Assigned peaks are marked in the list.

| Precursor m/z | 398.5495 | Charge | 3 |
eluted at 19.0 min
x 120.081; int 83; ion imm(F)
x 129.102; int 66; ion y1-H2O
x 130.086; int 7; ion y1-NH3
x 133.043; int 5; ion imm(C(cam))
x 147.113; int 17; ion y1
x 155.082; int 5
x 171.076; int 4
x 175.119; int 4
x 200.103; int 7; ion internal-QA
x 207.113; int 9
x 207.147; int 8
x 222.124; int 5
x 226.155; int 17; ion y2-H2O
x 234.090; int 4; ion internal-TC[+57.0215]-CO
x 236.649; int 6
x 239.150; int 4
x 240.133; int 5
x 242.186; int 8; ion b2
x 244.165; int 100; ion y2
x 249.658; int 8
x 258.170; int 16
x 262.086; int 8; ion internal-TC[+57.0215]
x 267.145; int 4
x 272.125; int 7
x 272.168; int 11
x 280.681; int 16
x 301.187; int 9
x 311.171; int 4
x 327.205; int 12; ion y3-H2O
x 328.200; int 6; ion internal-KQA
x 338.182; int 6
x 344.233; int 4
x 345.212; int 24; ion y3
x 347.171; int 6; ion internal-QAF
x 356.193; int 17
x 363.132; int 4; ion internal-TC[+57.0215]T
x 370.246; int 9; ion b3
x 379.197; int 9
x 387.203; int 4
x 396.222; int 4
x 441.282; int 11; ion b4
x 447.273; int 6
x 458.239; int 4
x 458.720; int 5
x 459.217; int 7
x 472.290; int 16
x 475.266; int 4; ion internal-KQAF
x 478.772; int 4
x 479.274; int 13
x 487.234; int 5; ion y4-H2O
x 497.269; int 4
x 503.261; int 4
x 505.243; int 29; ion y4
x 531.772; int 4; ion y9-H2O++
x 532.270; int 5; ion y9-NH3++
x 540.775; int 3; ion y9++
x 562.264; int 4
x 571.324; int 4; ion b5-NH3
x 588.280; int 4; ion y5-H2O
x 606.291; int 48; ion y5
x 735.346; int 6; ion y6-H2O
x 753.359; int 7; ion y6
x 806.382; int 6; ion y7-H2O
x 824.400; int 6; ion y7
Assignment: LKQAFTC[+57.0215]TPK
Probability correct: 99%
Modifications: carbamidomethylation on C7; Elemental formula: C53H88N14O15S; Order not shown by the fragments: none

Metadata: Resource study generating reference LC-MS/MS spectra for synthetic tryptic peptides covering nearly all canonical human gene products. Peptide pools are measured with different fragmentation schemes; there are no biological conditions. The sample: run type: standard. Dissociation method: HCD. Material: synthetic peptides.